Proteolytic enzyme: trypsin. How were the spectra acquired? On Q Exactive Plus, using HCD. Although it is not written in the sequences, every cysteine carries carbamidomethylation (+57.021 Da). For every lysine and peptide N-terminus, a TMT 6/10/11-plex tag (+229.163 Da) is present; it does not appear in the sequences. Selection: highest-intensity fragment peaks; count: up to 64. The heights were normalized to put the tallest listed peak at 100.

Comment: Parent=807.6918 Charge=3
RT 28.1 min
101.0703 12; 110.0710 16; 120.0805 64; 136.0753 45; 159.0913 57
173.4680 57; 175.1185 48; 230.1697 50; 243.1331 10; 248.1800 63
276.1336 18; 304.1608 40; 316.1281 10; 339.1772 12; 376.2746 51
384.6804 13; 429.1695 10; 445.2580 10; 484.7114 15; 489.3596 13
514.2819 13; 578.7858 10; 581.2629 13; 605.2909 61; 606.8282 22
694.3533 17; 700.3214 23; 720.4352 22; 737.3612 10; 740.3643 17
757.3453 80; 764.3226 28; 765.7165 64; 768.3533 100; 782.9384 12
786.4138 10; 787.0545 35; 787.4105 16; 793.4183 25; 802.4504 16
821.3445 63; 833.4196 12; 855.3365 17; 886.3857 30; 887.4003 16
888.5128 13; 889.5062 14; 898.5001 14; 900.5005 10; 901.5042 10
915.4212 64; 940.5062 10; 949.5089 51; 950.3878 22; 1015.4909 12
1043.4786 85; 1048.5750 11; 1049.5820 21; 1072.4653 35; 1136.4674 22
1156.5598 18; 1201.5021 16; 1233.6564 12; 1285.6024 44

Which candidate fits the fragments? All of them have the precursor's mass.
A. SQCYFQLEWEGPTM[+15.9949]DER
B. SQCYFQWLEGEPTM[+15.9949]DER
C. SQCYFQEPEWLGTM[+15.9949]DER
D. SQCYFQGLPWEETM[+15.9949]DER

The answer is A.

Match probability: 99%
Peak labels: {"175.12": "y1", "304.16": "y2", "764.32": "y6", "821.34": "y7", "950.39": "y8", "1136.47": "y9", "445.26": "b2", "605.29": "b3", "768.35": "b4", "915.42": "b5", "1043.48": "b6", "1156.56": "b7", "1285.60": "b8", "700.32": "y6-CH4SO", "757.35": "y7-CH4SO", "886.39": "y8-CH4SO", "1072.47": "y9-CH4SO", "1201.50": "y10-CH4SO", "1015.49": "a6", "243.13": "int LE", "276.13": "int FQ", "316.13": "int EW", "101.07": "immonium Q", "120.08": "immonium F", "136.08": "immonium Y", "159.09": "immonium W", "230.17": "cleaved tag"}